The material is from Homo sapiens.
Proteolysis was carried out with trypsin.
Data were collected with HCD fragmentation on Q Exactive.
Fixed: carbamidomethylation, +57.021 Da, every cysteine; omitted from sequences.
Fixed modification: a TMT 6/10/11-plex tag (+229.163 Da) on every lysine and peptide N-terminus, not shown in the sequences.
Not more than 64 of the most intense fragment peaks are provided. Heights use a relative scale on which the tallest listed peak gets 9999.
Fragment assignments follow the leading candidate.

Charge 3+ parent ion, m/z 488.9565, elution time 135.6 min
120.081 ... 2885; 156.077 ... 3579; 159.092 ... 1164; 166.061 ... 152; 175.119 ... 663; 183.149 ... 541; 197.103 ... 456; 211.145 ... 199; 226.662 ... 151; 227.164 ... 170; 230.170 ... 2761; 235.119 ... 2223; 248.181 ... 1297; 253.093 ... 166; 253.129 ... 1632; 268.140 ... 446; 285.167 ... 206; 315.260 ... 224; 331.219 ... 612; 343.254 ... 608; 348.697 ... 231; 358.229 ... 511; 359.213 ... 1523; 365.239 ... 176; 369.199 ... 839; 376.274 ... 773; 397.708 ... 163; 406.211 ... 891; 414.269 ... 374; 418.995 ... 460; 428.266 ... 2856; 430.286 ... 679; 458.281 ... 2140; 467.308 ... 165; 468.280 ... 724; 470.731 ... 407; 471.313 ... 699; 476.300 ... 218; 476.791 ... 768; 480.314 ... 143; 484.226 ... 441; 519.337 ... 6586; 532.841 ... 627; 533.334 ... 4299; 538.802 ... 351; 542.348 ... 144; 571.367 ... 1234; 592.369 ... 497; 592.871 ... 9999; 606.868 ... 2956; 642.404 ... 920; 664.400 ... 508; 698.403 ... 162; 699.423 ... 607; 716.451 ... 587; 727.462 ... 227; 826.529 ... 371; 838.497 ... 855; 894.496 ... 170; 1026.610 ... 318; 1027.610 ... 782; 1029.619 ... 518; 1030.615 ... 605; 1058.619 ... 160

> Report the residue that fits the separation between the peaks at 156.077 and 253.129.
Observed 97.052, residue mass 97.053, matched to proline (P).

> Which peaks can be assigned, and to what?
120.08 -> imm(F); 156.08 -> y1; 183.15 -> int(PL-CO); 211.15 -> int(PL); 230.17 -> cleaved tag; 235.12 -> y2-H2O; 253.13 -> y2; 285.17 -> int(AGR); 331.22 -> a1; 359.21 -> b1; 428.27 -> b6 2+; 430.29 -> a2; 458.28 -> b2; 468.28 -> b7-NH3 2+; 476.79 -> b7 2+; 533.33 -> b8 2+; 571.37 -> b3; 606.87 -> b9 2+; 642.40 -> b4; 699.42 -> b5; 838.50 -> b6-NH3; 894.50 -> y8

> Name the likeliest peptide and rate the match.
EVLAGRPLFPH
Probability correct: 99%